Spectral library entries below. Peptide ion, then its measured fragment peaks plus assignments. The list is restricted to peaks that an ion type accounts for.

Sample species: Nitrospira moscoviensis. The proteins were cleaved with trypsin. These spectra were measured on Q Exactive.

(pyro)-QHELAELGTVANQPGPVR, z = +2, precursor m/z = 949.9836
175.12	7	y1
221.10	12	a2
249.10	46	b2
350.15	5	a3
378.14	100	b3
463.23	20	a4
491.22	63	b4
508.29	11	y5-NH3
525.31	22	y5
562.26	49	b5
636.35	5	y6-NH3
691.30	39	b6
804.39	7	b7
838.45	15	y8
937.52	11	y9
944.44	6	b9-H2O
1038.57	11	y10
1095.58	45	y11
1208.67	27	y12
1320.69	6	y13-NH3
1337.71	18	y13
1408.74	21	y14
1521.85	7	y15
Confidence: very high